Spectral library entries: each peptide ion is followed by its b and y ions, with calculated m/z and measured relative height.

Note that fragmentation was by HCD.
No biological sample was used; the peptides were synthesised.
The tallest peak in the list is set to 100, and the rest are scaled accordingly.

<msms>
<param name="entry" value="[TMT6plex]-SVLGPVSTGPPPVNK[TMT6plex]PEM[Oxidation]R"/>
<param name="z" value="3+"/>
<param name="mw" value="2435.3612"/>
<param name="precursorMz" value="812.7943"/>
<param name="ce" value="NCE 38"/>
<moz>175.119 317.202 322.154 416.271 529.355 548.250 586.376 608.339 656.866 683.429 705.392 733.903 782.497 869.529 945.067 970.577 1019.551 1027.599 1058.114 1215.672 1312.724</moz>
<intensity>14 37 7 57 52 5 100 2 5 3 4 2 23 10 3 6 1 21 1 3 3</intensity>
<label>"y1" "b1" "y2" "b2" "b3" "y4" "b4" "y8^2" "y9^2" "b5" "y10^2" "y11^2" "b6" "b7" "b15^2" "b8" "y6" "b9" "b17^2" "y8" "y9"</label>
</msms>

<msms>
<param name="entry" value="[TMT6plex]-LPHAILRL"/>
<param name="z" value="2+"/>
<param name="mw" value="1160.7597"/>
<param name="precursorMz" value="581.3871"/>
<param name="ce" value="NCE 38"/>
<moz>132.102 288.203 324.705 343.254 361.737 381.247 401.287 410.264 437.789 440.307 514.371 515.840 577.366 585.408 648.403 722.467 761.487 819.520 874.571</moz>
<intensity>1 6 46 80 6 14 4 8 5 3 3 10 10 13 12 7 8 100 4</intensity>
<label>"y1" "y2" "b4^2" "b1" "y6^2" "b5^2" "y3" "y7^2" "b6^2" "b2" "y4" "b7^2" "b3" "y5" "b4" "y6" "b5" "y7" "b6"</label>
</msms>

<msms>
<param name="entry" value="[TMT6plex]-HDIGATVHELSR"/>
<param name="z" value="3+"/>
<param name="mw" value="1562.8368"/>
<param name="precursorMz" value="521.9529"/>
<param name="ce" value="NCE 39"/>
<moz>175.119 184.118 241.632 262.151 298.174 321.172 326.684 362.203 367.229 370.706 375.235 412.727 421.230 462.261 482.256 485.259 504.278 595.340 641.337 652.362 723.399 740.405 824.446 841.453 912.490 923.515 969.511 1197.622</moz>
<intensity>53 5 22 9 7 71 65 15 29 6 38 13 10 4 93 8 77 23 100 35 34 22 29 17 5 11 13 4</intensity>
<label>"y1" "b1^2" "b2^2" "y2" "b3^2" "y5^2" "b4^2" "b5^2" "b1" "y6^2" "y3" "b6^2" "y7^2" "b7^2" "b2" "y9^2" "y4" "b3" "y5" "b4" "b5" "y6" "b6" "y7" "y8" "b7" "y9" "y11"</label>
</msms>

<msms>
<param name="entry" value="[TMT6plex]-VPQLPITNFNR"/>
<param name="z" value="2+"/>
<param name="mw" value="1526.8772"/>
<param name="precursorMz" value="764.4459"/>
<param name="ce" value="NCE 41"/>
<moz>175.119 289.162 329.239 426.291 431.233 550.273 554.350 651.321 667.434 861.458 877.571 974.542 978.619 1092.661 1102.600 1199.653</moz>
<intensity>29 7 100 4 2 9 33 14 30 64 2 16 1 1 6 96</intensity>
<label>"y1" "y2" "b1" "b2" "y7^2" "y4" "b3" "y5" "b4" "y7" "b6" "y8" "b7" "b8" "y9" "y10"</label>
</msms>